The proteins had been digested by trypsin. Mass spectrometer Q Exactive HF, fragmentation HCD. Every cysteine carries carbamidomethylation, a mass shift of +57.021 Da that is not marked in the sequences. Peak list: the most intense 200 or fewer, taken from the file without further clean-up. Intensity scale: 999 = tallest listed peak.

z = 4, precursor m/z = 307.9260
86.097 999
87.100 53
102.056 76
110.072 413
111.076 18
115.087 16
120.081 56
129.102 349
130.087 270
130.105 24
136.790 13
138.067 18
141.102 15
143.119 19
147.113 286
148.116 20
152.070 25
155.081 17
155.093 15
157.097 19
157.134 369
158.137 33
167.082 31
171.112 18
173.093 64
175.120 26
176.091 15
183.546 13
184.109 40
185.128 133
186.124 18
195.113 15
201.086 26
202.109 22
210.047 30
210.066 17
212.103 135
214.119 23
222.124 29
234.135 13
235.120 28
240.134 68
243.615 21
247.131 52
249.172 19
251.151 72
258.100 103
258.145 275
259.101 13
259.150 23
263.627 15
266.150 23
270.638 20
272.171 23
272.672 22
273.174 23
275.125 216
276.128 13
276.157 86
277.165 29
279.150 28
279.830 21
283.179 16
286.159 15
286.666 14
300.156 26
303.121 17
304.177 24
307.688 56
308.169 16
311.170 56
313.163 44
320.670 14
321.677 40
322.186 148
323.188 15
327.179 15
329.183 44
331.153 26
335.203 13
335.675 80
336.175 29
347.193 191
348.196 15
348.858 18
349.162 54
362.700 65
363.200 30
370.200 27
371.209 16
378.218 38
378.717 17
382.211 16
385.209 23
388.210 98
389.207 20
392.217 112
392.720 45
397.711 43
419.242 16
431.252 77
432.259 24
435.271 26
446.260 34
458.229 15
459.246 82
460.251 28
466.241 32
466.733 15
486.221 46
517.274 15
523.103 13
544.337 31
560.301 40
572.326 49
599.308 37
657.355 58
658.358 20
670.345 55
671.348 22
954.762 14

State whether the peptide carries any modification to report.
No reportable modification.

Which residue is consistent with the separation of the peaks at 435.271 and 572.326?
The gap is 137.055, which matches histidine (H), residue mass 137.059.

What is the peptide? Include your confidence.
IAIHHPNVAEK
Confidence: confident
Could also be: none in contention

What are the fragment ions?
147.113	y1
276.157	y2
347.193	y3
446.260	y4
560.301	y5
657.355	y6
329.183	y6^2
397.711	y7^2
466.241	y8^2
348.858	y9^3
185.128	b2
435.271	b4
572.326	b5
286.666	b5^2
392.217	b7^2
129.102	y1-H2O
130.087	y1-NH3
258.145	y2-H2O
320.670	y6-NH3^2
157.134	a2
544.337	a5
143.119	internal-VA-CO
171.112	internal-VA
173.093	internal-AE-CO
184.109	internal-PN-CO
186.124	internal-NV-CO
201.086	internal-AE
212.103	internal-PN
214.119	internal-NV
235.120	internal-HP
247.131	internal-HH-CO
251.151	internal-IH
275.125	internal-HH
300.156	internal-VAE
311.170	internal-PNV
322.186	internal-AIH
349.162	internal-HPN
382.211	internal-PNVA
388.210	internal-IHH
459.246	internal-AIHH
486.221	internal-HHPN
86.097	immonium L/I
102.056	immonium E
110.072	immonium H
87.100	immonium L/I+i
111.076	immonium H+i
130.105	y1-H2O+i
148.116	y1+i
158.137	a2+i
259.150	y2-H2O+i
276.128	internal-HH+i
323.188	internal-AIH+i
348.196	y3+i
392.720	b7^2+i
460.251	internal-AIHH+i
658.358	y6+i

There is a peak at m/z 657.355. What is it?
m/z 657.355, ion y6, the last 6 residues (PNVAEK), charge 1+.